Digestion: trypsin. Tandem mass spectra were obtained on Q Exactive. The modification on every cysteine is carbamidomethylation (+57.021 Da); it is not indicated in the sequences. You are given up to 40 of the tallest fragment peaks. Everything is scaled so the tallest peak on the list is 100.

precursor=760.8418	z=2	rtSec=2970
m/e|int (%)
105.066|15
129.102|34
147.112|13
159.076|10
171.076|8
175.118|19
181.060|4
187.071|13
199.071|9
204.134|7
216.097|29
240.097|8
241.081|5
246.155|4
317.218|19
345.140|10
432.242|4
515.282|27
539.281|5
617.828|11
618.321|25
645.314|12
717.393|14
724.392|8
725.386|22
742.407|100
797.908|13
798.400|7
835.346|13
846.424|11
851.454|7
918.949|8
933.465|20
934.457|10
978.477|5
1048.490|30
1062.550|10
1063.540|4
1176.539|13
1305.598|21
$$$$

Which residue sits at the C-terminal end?
Arginine, i.e. R.

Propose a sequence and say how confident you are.
SQEQDSEVNELSR
ID confidence: near certain

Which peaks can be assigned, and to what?
175.118 = y1 | 199.071 = b2-NH3 | 216.097 = b2 | 345.140 = b3 | 618.321 = y5 | 717.393 = y6 | 846.424 = y7 | 933.465 = y8 | 1048.490 = y9 | 1176.539 = y10 | 1305.598 = y11

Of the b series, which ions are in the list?
b2 and b3.

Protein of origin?
E3 ligase CCCH-type zinc finger domain-containing protein (EGK_13101, G7NPH6, Macaca mulatta), residues 77 to 89; number of other genes with the same peptide: 1.

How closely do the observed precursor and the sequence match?
Compared with the calculated m/z (760.8448), the error amounts to -3.9 ppm.

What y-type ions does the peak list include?
y1, y5, y6, y7, y8, y9, y10 and y11.